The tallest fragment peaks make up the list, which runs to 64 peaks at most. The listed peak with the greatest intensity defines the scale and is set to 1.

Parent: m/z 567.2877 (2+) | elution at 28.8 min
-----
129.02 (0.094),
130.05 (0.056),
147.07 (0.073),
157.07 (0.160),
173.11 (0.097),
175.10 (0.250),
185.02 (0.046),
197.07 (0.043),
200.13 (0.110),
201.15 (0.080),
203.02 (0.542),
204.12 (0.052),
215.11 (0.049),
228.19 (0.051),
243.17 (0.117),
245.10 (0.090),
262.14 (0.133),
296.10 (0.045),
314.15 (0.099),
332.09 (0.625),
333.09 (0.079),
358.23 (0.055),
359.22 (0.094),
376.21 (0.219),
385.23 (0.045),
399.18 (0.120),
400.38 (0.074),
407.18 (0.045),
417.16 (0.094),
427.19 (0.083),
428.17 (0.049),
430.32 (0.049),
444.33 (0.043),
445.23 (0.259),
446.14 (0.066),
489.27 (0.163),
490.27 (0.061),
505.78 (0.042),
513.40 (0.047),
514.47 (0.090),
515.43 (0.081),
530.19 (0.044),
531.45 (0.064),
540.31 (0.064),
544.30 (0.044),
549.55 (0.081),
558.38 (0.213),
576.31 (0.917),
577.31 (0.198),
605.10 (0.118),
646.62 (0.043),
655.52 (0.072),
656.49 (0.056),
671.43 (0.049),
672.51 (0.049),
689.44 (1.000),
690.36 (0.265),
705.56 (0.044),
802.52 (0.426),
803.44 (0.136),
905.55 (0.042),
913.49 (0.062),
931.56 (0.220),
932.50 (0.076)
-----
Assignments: 147.07 y1, 262.14 y2, 376.21 y3, 489.27 y4, 576.31 y5, 689.44 y6, 802.52 y7, 931.56 y8, 203.02 b2, 332.09 b3, 445.23 b4, 245.10 y2-NH3, 358.23 y3-H2O, 359.22 y3-NH3, 671.43 y6-H2O, 913.49 y8-H2O, 185.02 b2-H2O, 314.15 b3-H2O, 427.19 b4-H2O, 540.31 b5-H2O, 175.10 a2, 417.16 a4, 446.14 b4 13C, 490.27 y4 13C, 577.31 y5 13C, 690.36 y6 13C, 803.44 y7 13C, 932.50 y8 13C
Matches:
* SDELLSLNDK [almost certain]
Mods: none; Formula: C47H80N12O20; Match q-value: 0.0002; Protein: Oligopeptidase F (Ccel_3460, B8I285); Location: 66-75; Taxon: Ruminiclostridium cellulolyticum; Precursor neutral mass: 1132.561 Da

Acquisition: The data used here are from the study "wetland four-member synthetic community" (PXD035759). Conditions of this sample: organism: Ruminiclostridium cellulolyticum + Desulfovibrio vulgaris + Methanospirillum hungatei + Methanosaeta concilii; strain: H10 + Hildenborough + JF-1 + GP6; material: cells (quad-culture cell pellet); medium: modified VM medium with 10 g/L cellulose. Protease used: trypsin. Instrument: LTQ Orbitrap Elite, HCD. Fragment m/z values are accurate only to about 0.5.